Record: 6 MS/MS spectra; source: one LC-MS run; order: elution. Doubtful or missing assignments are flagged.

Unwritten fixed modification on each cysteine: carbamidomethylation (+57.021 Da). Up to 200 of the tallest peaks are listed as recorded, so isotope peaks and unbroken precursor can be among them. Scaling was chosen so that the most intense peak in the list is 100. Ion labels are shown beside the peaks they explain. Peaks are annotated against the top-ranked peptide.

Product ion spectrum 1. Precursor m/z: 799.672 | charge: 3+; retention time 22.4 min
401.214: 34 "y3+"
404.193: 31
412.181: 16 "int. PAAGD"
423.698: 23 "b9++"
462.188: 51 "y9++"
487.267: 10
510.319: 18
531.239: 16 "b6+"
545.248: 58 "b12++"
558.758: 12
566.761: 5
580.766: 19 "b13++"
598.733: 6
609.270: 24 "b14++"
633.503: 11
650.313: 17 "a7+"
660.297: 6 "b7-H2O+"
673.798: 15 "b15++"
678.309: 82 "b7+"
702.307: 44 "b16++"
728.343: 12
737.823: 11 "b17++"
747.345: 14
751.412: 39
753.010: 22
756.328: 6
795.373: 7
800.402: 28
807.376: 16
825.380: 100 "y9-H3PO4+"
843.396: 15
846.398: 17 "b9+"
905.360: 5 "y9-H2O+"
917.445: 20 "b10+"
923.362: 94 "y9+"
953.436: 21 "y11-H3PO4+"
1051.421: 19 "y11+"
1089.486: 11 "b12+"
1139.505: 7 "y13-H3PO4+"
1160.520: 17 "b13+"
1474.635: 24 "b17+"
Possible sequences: {"HGHAGAFPAAGDAGEGAPGGGSS[Phospho]PER": "75%", "HGHAGAFPAAGDAGEGAPGGGS[Phospho]SPER": "15%"}
The site of the modification is ambiguous.

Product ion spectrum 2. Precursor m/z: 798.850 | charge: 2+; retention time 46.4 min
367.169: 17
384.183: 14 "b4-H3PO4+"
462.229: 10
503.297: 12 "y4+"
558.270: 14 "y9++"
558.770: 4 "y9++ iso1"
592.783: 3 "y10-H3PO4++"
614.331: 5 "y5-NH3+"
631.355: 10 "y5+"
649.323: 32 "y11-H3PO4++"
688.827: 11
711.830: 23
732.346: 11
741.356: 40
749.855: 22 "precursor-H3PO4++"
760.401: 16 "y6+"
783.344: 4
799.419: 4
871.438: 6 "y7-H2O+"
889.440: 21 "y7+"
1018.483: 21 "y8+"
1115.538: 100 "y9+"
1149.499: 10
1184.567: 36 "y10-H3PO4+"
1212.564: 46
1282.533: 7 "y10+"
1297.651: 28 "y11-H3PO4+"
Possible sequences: {"SNLS[Phospho]PEEEQGLWK": "99%"}
Modifications: phosphorylation on S4; Bonds covered: 7 of 12; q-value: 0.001; Residues the ladder does not order: S1-L3, G10-K13

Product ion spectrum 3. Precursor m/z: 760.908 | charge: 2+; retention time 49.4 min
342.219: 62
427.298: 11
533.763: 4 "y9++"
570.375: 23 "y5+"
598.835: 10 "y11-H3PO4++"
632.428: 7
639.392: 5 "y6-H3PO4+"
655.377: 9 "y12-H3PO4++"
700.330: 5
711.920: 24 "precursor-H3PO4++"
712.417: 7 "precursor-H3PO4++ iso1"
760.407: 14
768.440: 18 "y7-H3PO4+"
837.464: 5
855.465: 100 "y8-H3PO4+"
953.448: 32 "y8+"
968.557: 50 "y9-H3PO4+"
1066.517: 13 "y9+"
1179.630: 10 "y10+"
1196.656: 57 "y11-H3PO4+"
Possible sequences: {"ILDLISES[Phospho]PIKGR": "98%"}
Modifications: phosphorylation on S8; Bonds covered: 4 of 12; Residues the ladder does not order: I1-D3, S6-S8, P9-R13

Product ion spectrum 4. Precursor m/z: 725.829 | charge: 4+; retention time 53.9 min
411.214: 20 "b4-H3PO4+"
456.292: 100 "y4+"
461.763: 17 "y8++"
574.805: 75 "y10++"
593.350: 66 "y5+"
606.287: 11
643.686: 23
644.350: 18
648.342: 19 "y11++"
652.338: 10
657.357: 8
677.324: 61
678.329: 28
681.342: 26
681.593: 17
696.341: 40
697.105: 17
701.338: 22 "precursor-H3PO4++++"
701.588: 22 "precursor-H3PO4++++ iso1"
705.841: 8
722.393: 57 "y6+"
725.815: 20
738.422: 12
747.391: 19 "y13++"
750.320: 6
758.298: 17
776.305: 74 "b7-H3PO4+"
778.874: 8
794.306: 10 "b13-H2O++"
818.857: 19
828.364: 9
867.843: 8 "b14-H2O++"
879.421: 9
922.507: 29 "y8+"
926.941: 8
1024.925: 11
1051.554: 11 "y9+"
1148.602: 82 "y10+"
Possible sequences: {"RGS[Phospho]QPST[Phospho]PRLS[Phospho]PTFPESIEHPLAR": "65%", "RGS[Phospho]QPS[Phospho]TPRLS[Phospho]PTFPESIEHPLAR": "10%", "RGSQPS[Phospho]T[Phospho]PRLS[Phospho]PTFPESIEHPLAR": "5%"}
The site of the modification is ambiguous.

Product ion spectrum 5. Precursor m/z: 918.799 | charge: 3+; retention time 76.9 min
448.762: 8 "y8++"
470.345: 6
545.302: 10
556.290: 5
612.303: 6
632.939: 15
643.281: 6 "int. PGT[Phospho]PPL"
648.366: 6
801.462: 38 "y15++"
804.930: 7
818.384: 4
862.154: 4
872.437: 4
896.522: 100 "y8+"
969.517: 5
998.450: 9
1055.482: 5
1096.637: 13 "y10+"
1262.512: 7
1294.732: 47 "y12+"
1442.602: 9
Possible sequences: {"TQLWASEPGT[Phospho]PPLPTSLPSQNPILK selected as M+2": "25%", "TQLWAS[Phospho]EPGTPPLPTSLPSQNPILK selected as M+2": "20%", "T[Phospho]QLWASEPGTPPLPTSLPSQNPILK selected as M+2": "10%"}
The site of the modification is ambiguous.

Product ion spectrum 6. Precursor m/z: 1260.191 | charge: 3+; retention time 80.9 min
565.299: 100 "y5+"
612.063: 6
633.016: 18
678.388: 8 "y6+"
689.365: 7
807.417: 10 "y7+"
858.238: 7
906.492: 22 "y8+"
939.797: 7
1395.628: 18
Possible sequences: {"VEKDYNDLFDGDDM[Oxidation]S[Phospho]NAGDFLNDNAVEIPSFSK selected as M+1": "20%", "VEKDY[Phospho]NDLFDGDDM[Oxidation]SN[Deamidated]AGDFLNDNAVEIPSFSK": "10%", "VEKDY[Phospho]N[Deamidated]DLFDGDDM[Oxidation]SNAGDFLNDNAVEIPSFSK": "10%", "VEKDY[Phospho]NDLFDGDDM[Oxidation]SNAGDFLN[Deamidated]DNAVEIPSFSK": "10%"}

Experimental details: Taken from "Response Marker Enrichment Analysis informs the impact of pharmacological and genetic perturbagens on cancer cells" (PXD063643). Taxon: Homo sapiens. The sample: strain: HL-60; material: acute myeloid leukaemia cell line cells; health: acute myeloid leukaemia; extract: phosphopeptide enrichment (TiO2). The protein sample was treated with trypsin for digestion. Instrument: Q Exactive.